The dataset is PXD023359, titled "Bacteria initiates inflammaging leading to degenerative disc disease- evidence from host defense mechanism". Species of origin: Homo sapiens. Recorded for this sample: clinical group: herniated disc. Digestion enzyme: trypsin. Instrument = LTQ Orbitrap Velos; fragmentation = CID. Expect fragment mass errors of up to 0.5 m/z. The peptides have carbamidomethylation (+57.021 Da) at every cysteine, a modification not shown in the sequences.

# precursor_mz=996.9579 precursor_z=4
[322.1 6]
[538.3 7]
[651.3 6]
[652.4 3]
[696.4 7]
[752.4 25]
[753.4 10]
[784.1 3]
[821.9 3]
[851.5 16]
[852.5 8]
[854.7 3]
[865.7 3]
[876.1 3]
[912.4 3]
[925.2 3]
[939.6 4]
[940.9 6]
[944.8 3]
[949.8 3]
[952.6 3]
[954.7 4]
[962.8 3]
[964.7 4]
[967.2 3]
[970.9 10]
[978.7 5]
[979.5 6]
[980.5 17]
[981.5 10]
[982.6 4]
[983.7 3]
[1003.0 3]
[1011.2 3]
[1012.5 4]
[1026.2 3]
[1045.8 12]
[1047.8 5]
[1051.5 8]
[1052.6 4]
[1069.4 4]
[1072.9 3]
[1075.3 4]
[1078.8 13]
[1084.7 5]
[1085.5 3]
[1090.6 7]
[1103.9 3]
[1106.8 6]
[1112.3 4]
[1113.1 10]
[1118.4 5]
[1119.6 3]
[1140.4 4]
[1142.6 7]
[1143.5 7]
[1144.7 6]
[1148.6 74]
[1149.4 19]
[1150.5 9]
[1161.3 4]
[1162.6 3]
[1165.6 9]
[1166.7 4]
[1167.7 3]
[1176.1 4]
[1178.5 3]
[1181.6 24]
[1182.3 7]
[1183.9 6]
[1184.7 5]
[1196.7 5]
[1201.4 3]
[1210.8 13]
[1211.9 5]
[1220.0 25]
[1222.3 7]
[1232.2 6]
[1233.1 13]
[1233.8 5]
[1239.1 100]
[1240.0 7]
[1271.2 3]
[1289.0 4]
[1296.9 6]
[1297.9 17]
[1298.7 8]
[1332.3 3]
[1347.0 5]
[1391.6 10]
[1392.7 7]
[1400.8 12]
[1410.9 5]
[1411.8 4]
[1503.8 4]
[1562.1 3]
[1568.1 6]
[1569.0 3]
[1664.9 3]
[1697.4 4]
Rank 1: none found
Neutral mass: 3983.802 Da